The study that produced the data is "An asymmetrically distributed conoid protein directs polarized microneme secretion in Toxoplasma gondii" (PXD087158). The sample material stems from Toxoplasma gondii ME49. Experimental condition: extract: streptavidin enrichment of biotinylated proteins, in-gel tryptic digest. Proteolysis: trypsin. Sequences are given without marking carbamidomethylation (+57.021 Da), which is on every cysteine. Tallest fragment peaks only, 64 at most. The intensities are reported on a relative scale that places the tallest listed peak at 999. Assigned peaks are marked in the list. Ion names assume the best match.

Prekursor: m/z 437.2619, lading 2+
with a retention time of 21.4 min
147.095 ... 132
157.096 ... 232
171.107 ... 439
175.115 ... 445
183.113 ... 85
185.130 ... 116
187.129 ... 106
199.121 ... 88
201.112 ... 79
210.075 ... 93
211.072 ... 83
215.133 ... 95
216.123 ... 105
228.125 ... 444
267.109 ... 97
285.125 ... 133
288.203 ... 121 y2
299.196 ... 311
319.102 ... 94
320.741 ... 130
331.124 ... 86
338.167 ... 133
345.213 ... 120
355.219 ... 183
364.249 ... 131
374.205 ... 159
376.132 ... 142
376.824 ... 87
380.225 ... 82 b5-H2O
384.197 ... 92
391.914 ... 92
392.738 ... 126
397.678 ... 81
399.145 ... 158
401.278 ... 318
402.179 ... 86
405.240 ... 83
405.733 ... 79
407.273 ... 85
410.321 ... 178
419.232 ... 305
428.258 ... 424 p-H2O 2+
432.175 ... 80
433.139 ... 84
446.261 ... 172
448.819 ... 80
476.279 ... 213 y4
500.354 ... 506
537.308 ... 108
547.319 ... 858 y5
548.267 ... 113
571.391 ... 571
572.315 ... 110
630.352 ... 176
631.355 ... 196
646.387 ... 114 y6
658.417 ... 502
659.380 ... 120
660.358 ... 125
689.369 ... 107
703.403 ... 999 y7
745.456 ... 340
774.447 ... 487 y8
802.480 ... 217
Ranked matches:
- VAGVATSLR - high, 98%
Modifications: none; Molecular formula: C37H68N12O12; Precursor mass error: +1.5 ppm; Intensity explained: 25%; Cleavages seen: 6 of 8; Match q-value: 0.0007; Protein: Transmembrane protein (TGME49_222400, S8GJP5); Stretches of unproven order: T6-S7, L8-R9
Looks chimeric with: AGSSAVLLR, charge 2, m/z 437.26; its peaks: 500.354 [y4], 571.391 [y5], 745.456 [y7], 802.480 [y8]